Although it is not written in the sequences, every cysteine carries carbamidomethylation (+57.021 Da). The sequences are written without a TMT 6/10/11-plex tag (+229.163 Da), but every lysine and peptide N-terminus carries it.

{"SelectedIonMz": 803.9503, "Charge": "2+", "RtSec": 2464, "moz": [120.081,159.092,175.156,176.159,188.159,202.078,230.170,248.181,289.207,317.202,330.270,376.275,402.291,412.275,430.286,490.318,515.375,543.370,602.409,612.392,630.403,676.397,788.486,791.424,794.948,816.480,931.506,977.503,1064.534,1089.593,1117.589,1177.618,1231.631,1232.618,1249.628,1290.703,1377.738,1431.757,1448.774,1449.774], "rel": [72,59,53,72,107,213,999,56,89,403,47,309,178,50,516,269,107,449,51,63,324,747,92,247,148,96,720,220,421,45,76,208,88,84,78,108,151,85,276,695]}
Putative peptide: SLLSWDWNK
Est. probability: 0.99
Mods: only the fixed ones
Precursor mass error: -3.7 ppm
Cleavages seen: 8 of 8
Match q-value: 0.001
Protein: TonB-dependent receptor (EU348_04490, A0A411DJE1)
Precursor neutral mass: 1605.886 Da
Peaks accounted for:
159.092 → immonium W
230.170 → whole tag
289.207 → a1
317.202 → b1
376.275 → y1
402.291 → a2
412.275 → b2-18
430.286 → b2
490.318 → y2
515.375 → a3
543.370 → b3
602.409 → a4
612.392 → b4-18
630.403 → b4
676.397 → y3
788.486 → a5
791.424 → y4
794.948 → prec-18(2+)
816.480 → b5
931.506 → b6
977.503 → y5
1064.534 → y6
1089.593 → a7
1117.589 → b7
1177.618 → y7
1231.631 → b8
1290.703 → y8

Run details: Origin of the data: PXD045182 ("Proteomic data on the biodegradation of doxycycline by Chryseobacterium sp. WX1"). Organism of origin: Chryseobacterium sp. P567. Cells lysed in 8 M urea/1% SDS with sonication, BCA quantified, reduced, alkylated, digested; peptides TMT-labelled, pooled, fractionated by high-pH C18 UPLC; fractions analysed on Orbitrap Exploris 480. The sample: strain: WX1; material: cells; time: 24 h; medium: doxycycline degradation medium. Digestion of the proteins employed trypsin. Instrument: Orbitrap Exploris 480, HCD.